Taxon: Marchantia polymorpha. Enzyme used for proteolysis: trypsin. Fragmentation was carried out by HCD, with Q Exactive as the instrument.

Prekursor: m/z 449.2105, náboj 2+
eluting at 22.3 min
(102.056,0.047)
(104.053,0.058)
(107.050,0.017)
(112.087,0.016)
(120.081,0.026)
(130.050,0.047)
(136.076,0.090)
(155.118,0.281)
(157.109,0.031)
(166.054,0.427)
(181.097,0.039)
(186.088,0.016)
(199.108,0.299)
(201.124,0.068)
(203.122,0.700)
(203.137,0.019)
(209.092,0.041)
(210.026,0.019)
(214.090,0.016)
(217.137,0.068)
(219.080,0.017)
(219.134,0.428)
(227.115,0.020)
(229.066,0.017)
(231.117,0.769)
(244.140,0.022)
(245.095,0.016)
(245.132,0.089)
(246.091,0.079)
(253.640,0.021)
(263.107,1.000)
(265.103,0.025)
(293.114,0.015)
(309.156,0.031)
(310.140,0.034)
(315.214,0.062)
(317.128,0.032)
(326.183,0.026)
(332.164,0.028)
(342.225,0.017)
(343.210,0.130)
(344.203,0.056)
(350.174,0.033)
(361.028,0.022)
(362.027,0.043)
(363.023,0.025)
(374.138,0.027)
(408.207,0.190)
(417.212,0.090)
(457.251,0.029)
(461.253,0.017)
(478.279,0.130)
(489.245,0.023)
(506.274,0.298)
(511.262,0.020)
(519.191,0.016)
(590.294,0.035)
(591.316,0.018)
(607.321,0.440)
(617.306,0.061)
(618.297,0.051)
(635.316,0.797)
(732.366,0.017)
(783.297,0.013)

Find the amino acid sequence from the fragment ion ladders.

The precursor ion (m/z 449.2105, charge 2+) has a neutral mass of 896.406 Da.

The b ladder begins at 1.007 (a proton) and is read from the N-terminus:
b2 244.140: +243.133 = maybe D + K, or R + S; order not shown
b3 343.210: +99.070 = V
b4 506.274: +163.064 = Y
b5 635.316: +129.042 = E
b6 732.366: +97.050 = P
Gap from the last b ion to MH+ - H2O: 147.04 = M(+15.99)

Combined: <243.133>VYEPM(+15.99). These steps give only the mass of each gap.

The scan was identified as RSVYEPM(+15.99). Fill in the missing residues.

243.133: RS, 243.133 by calculation
Calculated mass 896.406 Da; observed 896.406 Da.

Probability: 0.98
Fragment ions: 166.054 y_1 | 263.107 y_2 | 244.140 b_2 | 343.210 b_3 | 506.274 b_4 | 253.640 b_4++ | 635.316 b_5 | 732.366 b_6 | 199.108 y_2-CH4SO | 245.095 y_2-H2O | 374.138 y_3-H2O | 227.115 b_2-NH3 | 326.183 b_3-NH3 | 489.245 b_4-NH3 | 617.306 b_5-H2O | 309.156 b_5-H2O++ | 315.214 a_3 | 478.279 a_4 | 607.321 a_5 | 417.212 precursor-CH4SO++ | 293.114 int YE | 350.174 int SVY | 102.056 immonium E | 104.053 immonium M | 112.087 immonium R-NH3 | 136.076 immonium Y